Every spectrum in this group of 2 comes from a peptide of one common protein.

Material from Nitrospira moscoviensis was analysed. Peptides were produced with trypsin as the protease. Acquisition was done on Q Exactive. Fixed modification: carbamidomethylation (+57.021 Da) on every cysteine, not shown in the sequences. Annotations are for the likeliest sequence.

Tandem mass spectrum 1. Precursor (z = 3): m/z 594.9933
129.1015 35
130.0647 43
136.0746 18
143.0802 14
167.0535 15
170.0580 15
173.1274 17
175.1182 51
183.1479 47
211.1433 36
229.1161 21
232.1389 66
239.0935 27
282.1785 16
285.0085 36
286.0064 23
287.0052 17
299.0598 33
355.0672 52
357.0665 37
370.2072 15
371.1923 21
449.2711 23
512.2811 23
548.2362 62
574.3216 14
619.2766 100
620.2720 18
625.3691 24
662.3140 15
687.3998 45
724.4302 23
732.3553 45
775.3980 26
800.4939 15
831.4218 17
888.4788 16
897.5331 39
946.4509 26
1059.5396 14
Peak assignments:
y1	175.1182
y2	232.1389
y5	548.2362
y6	619.2766
y7	732.3553
y8	831.4218
y9	946.4509
y10	1059.5396
b2	143.0802
b7	512.2811
b8	625.3691
b9	724.4302
Assignment: AALGAGAIVIDVLASNDGR
Chance of being right: 99%
Probably mixed in: ISSMKDLLPILEQVAK/3 at m/z 595.68, with b6 662.3140, y6 687.3998, b7 775.3980, b8 888.4788, y8 897.5331

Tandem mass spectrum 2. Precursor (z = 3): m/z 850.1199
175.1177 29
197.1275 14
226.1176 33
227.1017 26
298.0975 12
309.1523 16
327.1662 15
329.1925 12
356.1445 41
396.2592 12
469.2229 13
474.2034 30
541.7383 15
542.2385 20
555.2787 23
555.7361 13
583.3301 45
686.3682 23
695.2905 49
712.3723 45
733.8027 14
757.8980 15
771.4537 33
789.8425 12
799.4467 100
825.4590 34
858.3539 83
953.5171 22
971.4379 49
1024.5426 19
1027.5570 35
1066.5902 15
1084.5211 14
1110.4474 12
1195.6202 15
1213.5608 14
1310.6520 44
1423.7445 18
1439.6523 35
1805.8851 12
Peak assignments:
y1	175.1177
y5	583.3301
y6	712.3723
y7	825.4590
y8	953.5171
y9	1066.5902
y10	1195.6202
y11	1310.6520
y12	1423.7445
b6	686.3682
b7	799.4467
b9	1024.5426
a7	771.4537
internal PQT-H2O	309.1523
internal PQT	327.1662
internal PQTLD	555.2787
Assignment: MVRPTTIPQTLDELQIEHAISR
Chance of being right: 99%
Probably mixed in: MNHCLPHGYPEELLYSICCR/3 at m/z 850.37, with y5 695.2905, y6 858.3539, y7 971.4379, y8 1084.5211, y9 1213.5608, y11 1439.6523

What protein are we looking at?
Methylaspartate mutase (NITMOv2_3302, A0A0K2GFF6).

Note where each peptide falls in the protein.
AALGAGAIVIDVLASNDGR (131-149), MVRPTTIPQTLDELQIEHAISR (363-384).

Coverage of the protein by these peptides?
In residues: 41 of 615, or 7%.